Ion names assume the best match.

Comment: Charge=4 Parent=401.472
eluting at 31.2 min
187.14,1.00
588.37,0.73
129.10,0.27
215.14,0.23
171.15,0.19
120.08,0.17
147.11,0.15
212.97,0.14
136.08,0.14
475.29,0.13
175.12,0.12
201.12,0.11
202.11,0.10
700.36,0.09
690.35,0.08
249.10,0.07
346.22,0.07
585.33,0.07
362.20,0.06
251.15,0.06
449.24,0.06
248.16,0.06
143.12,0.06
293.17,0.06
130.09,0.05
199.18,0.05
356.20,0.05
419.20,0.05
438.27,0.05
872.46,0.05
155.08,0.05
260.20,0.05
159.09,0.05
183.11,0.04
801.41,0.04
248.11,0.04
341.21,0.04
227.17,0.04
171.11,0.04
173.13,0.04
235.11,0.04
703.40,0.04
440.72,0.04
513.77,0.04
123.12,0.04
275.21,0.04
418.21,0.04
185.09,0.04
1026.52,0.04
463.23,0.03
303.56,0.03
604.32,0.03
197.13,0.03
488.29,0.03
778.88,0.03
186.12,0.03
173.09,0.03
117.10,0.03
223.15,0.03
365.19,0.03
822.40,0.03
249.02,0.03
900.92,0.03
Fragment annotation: y1 (147.11), y2 (275.21), y3 (438.27), y4 (585.33), y4 2+ (293.17), y5 (700.36), y6 (801.41), y7 (872.46), y9 (1026.52), y9 2+ (513.77), y1-H2O (129.10), y1-NH3 (130.09), a2 (171.15), int(VQH) (365.19), imm(F) (120.08), imm(Y) (136.08)
First choice: VVQHLGPATDFYKK 99%
Mods: none
Chemical formula: C75H115N19O20
Explained intensity: 26%
Bonds covered: 8 of 13
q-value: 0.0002
Source protein: SEC24 homolog B, COPII coat complex component (SEC24B, E1BPR4)
Residues: 1029-1042
Taxon: Bos taurus
Observed mass: 1601.859 Da

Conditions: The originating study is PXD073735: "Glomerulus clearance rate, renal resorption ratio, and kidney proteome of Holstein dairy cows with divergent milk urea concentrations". Sample origin: Bos taurus. The sample: strain: German Holstein; material: kidney cortex and medulla; medium: total mixed ration, 15% crude protein. Protease used: trypsin. Mass spectrometer used: Q Exactive HF.